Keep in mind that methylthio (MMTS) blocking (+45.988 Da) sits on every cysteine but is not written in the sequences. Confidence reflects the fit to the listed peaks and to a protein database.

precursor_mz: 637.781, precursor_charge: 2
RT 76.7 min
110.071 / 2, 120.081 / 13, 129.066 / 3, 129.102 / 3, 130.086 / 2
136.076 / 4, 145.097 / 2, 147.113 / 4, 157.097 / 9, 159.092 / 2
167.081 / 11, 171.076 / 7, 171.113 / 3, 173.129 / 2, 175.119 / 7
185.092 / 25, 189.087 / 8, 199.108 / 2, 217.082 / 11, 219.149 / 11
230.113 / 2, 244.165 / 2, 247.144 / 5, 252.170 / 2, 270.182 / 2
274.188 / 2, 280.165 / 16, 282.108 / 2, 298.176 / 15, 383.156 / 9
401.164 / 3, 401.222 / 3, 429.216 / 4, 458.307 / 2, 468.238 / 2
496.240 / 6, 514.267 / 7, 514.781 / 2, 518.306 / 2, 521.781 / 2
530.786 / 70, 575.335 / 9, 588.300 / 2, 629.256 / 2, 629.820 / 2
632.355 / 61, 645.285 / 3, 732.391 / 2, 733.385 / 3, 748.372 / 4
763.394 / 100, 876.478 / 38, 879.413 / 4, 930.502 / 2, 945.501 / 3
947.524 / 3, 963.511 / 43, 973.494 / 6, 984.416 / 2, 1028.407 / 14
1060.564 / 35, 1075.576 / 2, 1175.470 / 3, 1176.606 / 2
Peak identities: y1 147.11 | y6 748.37 | y7 879.41 | y8 1028.41 | y9 1175.47 | b2 247.14 | y1-H2O 129.10 | y1-NH3 130.09 | a2 219.15 | imm(F) 120.08
Possible sequences:
* VFCMTEEELK (confidence 90%)
Elemental formula: C54H87N11O18S3
Matched intensity: 10%
Bond coverage: 5 of 9
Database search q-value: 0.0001
Protein: Actin-histidine N-methyltransferase (Setd3, G3V6U9)
Protein positions: 387-396
Residues whose order the peaks leave open: T5-L9

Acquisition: Sample origin: Rattus norvegicus. The sample: strain: BXH6 recombinant inbred; material: liver; genotype: Tuft1 nonsense mutant. Proteins were proteolysed with trypsin. How were the spectra acquired? On Orbitrap Exploris 480, using HCD.